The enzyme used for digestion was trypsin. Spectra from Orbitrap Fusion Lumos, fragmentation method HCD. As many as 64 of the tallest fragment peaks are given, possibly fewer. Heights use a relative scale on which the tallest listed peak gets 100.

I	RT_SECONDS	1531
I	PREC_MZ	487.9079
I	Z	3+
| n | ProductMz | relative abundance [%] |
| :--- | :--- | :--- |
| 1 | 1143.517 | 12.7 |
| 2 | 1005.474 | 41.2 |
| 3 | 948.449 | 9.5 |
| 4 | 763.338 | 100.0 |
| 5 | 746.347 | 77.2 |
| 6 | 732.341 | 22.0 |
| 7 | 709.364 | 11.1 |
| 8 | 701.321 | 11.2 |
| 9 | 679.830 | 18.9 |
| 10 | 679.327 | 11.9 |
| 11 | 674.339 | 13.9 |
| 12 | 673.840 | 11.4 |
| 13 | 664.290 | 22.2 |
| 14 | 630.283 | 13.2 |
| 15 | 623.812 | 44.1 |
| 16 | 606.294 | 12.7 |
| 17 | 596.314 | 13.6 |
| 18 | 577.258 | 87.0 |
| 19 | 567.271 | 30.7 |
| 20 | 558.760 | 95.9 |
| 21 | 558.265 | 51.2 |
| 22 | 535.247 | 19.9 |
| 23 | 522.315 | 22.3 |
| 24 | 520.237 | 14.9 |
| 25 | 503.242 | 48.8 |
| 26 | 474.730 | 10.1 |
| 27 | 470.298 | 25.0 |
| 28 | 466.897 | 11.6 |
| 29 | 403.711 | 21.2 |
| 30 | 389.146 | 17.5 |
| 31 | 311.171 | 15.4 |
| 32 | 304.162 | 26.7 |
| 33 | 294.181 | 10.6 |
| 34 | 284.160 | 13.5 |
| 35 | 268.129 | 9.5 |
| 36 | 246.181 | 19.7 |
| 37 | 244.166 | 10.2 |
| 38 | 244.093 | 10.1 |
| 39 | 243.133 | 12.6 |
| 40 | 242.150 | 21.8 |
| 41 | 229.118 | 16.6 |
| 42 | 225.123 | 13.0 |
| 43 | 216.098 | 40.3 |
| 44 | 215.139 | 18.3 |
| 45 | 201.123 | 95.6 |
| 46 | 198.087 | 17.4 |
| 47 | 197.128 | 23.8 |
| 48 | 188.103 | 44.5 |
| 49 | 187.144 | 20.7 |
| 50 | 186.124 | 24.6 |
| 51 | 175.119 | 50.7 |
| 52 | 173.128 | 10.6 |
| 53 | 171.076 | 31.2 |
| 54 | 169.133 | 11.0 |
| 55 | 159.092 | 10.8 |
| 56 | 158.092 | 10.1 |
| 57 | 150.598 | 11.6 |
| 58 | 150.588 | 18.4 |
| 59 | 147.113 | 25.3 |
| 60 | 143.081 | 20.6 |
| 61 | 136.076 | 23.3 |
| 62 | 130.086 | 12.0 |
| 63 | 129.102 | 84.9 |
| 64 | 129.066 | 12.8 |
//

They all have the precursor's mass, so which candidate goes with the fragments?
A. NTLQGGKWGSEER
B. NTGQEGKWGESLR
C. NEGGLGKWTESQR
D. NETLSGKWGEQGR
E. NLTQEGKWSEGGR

NTLQGGKWGSEER (A).

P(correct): 0.99
Identified fragments: 763.338 -> y6, 558.760 -> y10-NH3²⁺, 577.258 -> y5, 558.265 -> y10-H2O²⁺, 175.119 -> y1, 503.242 -> y9²⁺, 188.103 -> a2, 623.812 -> y11²⁺, 1005.474 -> y9, 216.098 -> b2, 567.271 -> y10²⁺, 304.162 -> y2, 186.124 -> internal-GK, 197.128 -> internal-TL-H2O, 242.150 -> internal-LQ, 187.144 -> internal-TL-CO, 215.139 -> internal-TL, 198.087 -> b2-H2O, 311.171 -> b3-H2O, 520.237 -> y4, 674.339 -> y12²⁺, 159.092 -> W immonium, 158.092 -> y1-NH3, 474.730 -> y8²⁺, 948.449 -> y8